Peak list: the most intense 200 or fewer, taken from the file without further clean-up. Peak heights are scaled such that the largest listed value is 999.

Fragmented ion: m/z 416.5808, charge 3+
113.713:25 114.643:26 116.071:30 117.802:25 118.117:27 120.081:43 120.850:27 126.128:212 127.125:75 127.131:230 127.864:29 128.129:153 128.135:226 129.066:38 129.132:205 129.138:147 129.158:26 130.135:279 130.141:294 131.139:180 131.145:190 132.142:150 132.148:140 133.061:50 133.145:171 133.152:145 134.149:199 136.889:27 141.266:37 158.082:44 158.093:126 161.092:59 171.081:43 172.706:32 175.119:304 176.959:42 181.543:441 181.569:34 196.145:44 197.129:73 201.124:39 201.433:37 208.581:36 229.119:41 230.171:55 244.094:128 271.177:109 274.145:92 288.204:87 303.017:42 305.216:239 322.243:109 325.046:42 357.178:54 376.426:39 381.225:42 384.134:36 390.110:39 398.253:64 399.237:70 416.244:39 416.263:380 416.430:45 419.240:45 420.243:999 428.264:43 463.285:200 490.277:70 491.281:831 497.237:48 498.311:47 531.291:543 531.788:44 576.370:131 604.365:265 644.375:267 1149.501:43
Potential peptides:
1. [TMTpro]-DALLDQIR [confident]
PTMs: a TMTpro tag on the N-terminus; Error: -0.0 ppm; Explained intensity: 74%; Backbone bonds with an ion: 6 of 7; Protein: Actin nucleation-promoting factor WASL (Wasl, Q91YD9); Order not shown by the fragments: D5-Q6
Annotated peaks: reporter ion = 126.128, reporter ion = 127.125, reporter ion = 127.131, reporter ion = 128.129, reporter ion = 128.135, reporter ion = 129.132, reporter ion = 129.138, reporter ion = 130.135, reporter ion = 130.141, reporter ion = 131.139, reporter ion = 131.145, reporter ion = 132.142, reporter ion = 132.148, reporter ion = 133.145, reporter ion = 133.152, reporter ion = 134.149, y1-NH3 = 158.093, y1 = 175.119, LD-CO internal = 201.124, LD internal = 229.119, DQ internal = 244.094, y2-NH3 = 271.177, y2 = 288.204, tag ion = 305.216, LDQ internal = 357.178, y3-H2O = 398.253, y3-NH3 = 399.237, b1 = 420.243, a2 = 463.285, b2 = 491.281, y4 = 531.291, a3 = 576.370, b3 = 604.365, y5 = 644.375

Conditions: Species sampled: Mus musculus. Sample details: strain: Ts65Dn x B6C3F1 offspring; material: cerebral cortex synaptic fraction; extract: Triton-insoluble synaptic fraction. The protease here was trypsin. MS/MS acquired on Orbitrap Fusion.